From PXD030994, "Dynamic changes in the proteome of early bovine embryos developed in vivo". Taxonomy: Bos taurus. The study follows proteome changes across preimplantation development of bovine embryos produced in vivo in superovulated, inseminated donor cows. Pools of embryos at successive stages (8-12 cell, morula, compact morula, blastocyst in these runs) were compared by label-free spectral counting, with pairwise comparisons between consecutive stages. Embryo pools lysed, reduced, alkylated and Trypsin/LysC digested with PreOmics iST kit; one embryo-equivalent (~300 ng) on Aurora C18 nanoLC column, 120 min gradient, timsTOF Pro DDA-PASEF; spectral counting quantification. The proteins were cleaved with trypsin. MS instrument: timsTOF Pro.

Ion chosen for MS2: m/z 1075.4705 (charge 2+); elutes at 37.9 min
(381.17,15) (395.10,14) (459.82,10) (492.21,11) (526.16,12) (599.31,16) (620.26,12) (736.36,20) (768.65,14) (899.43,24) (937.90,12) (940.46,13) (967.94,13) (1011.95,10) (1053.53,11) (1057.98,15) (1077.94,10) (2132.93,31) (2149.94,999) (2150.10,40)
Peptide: TDFQQGC[Carbamidomethyl]AETLYHSVHEK
Match confidence: strong, 90%
Lower-ranked matches: none close
Mods: carbamidomethylation on C7; Calculated mass: 2148.9535 Da; Precursor error: -12.6 ppm; Matched intensity: 84%; Cleavages seen: 6 of 17; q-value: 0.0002; Protein match: Persulfide dioxygenase ETHE1, mitochondrial (ETHE1, Q3T094); Protein positions: 164-181; Species: Bos taurus; Stretches of unproven order: T1-Q4, G6-L11, S14-H16, E17-K18
Fragment matches: 2149.94: parent+, 899.43: y7+, 736.36: y6+, 599.31: y5+, 620.26: b5+, 937.90: b16++, 492.21: b4+